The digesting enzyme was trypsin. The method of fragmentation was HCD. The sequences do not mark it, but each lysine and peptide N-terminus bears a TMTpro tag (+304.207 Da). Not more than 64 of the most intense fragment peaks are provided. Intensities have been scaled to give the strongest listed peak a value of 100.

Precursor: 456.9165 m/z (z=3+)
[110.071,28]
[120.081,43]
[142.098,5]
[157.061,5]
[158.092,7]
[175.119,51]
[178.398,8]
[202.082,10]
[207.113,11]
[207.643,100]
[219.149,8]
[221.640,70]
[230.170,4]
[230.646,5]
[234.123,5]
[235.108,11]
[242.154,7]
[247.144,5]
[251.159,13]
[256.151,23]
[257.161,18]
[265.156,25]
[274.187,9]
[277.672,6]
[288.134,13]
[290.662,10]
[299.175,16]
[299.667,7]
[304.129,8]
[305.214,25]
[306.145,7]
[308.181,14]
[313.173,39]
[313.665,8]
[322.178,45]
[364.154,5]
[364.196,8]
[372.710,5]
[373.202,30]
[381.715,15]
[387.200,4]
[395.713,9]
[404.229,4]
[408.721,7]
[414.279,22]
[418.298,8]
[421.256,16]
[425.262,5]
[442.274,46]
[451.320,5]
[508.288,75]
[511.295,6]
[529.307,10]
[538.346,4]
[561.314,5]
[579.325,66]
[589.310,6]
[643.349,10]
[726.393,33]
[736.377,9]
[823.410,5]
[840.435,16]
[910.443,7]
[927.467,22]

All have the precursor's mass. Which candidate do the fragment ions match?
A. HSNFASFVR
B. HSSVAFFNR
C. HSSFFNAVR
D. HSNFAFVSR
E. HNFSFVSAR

A, i.e. HSNFASFVR. The counts of b and y ions that match are 15 for A, 7 for B, 8 for C, 13 for D and 6 for E.

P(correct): 0.99
Interpreted peaks: 110.07 = immonium H, 120.08 = immonium F, 158.09 = y1-NH3, 175.12 = y1, 202.08 = int. SN, 207.11 = int. SF-CO, 219.15 = int. FV-CO, 221.64 = b1++, 235.11 = int. SF, 247.14 = int. FV, 256.15 = b2-H2O++, 257.16 = y2-NH3, 265.16 = b2++, 274.19 = y2, 288.13 = int. FAS-H2O, 305.21 = whole tag, 306.15 = int. FAS, 313.17 = b3-H2O++, 313.67 = b3-NH3++, 322.18 = b3++, 387.20 = b4-NH3++, 395.71 = b4++, 404.23 = y3-NH3, 414.28 = a1, 421.26 = y3, 442.27 = b1, 508.29 = y4, 511.30 = b2-H2O, 529.31 = b2, 561.31 = y5-H2O, 579.33 = y5, 643.35 = b3, 726.39 = y6, 823.41 = y7-NH3, 840.44 = y7, 910.44 = y8-NH3, 927.47 = y8